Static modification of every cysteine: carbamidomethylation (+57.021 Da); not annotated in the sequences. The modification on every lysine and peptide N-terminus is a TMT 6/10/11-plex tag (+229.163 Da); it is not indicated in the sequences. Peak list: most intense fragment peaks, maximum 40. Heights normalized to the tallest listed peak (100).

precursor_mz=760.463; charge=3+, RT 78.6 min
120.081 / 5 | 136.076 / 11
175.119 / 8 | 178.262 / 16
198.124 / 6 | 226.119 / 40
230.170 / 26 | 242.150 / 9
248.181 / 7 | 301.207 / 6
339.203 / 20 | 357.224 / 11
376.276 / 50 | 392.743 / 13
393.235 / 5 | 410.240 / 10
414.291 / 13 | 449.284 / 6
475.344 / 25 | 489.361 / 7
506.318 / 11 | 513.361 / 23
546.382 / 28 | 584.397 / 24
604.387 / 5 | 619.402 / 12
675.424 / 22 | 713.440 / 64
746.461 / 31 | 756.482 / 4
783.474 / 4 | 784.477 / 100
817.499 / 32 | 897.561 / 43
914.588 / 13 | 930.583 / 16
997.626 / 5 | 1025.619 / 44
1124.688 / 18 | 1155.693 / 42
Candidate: ALVAEALQVPQLAAEAVK
Confidence: 0.99
Modifications: only the fixed ones | Theoretical neutral mass: 2278.3666 Da | Intensity explained: 84% | Order not shown by the fragments: P10-Q11
Matched peaks: 198.12 PQ-CO internal | 226.12 PQ internal | 230.17 whole tag | 242.15 LQ internal | 301.21 b1 | 339.20 PQL internal | 376.28 y1 | 410.24 PQLA internal | 414.29 b2 | 475.34 y2 | 513.36 b3 | 546.38 y3 | 584.40 b4 | 675.42 y4 | 713.44 b5 | 746.46 y5 | 756.48 a6 | 784.48 b6 | 817.50 y6 | 897.56 b7 | 930.58 y7 | 997.63 a8 | 1025.62 b8 | 1124.69 b9 | 1155.69 y9

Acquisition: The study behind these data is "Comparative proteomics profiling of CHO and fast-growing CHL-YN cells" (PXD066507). Derived from Cricetulus griseus. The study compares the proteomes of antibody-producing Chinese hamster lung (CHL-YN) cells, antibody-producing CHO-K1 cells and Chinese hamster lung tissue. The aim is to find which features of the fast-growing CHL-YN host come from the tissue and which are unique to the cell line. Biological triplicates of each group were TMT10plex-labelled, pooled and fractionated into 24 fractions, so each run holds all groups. Sample details: tmt channels: CHO-K1-IgG cells, CHL-YN-IgG cells, lung tissue (triplicates); fraction: 12. Protease for the digest: trypsin. Tandem mass spectra were obtained on Orbitrap Fusion Lumos by means of HCD fragmentation.